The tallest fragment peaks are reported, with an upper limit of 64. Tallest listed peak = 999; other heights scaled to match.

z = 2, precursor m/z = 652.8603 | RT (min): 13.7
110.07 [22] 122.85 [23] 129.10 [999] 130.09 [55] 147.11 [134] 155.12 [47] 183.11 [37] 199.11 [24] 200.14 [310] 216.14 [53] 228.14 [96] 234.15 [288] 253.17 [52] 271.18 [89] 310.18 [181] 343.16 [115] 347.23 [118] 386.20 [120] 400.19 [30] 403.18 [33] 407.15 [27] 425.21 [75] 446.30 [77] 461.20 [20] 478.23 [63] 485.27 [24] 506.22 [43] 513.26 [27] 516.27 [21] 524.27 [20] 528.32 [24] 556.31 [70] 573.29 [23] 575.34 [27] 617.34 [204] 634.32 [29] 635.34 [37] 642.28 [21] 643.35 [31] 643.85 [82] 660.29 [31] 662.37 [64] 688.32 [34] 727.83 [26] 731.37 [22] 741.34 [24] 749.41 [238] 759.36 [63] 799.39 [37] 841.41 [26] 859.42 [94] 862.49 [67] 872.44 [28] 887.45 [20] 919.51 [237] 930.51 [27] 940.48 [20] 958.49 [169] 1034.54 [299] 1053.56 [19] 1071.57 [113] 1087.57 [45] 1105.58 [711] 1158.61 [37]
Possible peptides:
1) AKADGLSSEVISK: 99%
Chemical formula: C55H97N15O21 | Monoisotopic mass: 1303.6983 Da | Precursor mass error: +5.9 ppm | Bond coverage: 12 of 12 | Protein match: A-type ATP synthase subunit C (atpC, Q6LYE9) | Position in protein: 262-274 | Species: Methanococcus maripaludis | Precursor neutral mass: 1303.706 Da | Residues the ladder does not order: none
Peaks accounted for:
m/z 129.10: y1-H2O
m/z 1105.58: y11
m/z 200.14: b2
m/z 1034.54: y10
m/z 234.15: y2
m/z 749.41: y7
m/z 919.51: y9
m/z 617.34: y12(2+)
m/z 958.49: b10
m/z 147.11: y1
m/z 386.20: b4
m/z 347.23: y3
m/z 1071.57: b11
m/z 859.42: b9
m/z 271.18: b3
m/z 643.85: precursor-H2O(2+)
m/z 446.30: y4
m/z 556.31: b6
m/z 862.49: y8
m/z 662.37: y6
m/z 130.09: y1-NH3
m/z 216.14: y2-H2O
m/z 253.17: b3-H2O
m/z 1087.57: y11-H2O
m/z 183.11: b2-NH3
m/z 1158.61: b12
m/z 403.18: internal SSEV
m/z 643.35: b7
m/z 575.34: y5
m/z 841.41: b9-H2O
m/z 528.32: a6
m/z 940.48: b10-H2O
m/z 1053.56: b11-H2O

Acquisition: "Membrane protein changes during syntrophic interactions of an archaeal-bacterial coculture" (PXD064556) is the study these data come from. Species in the dataset: Nitratidesulfovibrio vulgaris str. Hildenborough and Methanococcus maripaludis S2. Conditions of this sample: material: whole cells; medium: CCMA medium, anaerobic, 37 °C; time: stationary phase. The peptides come from proteins digested with trypsin. Mass spectrometer: Orbitrap Exploris 480. Fragmentation method: HCD.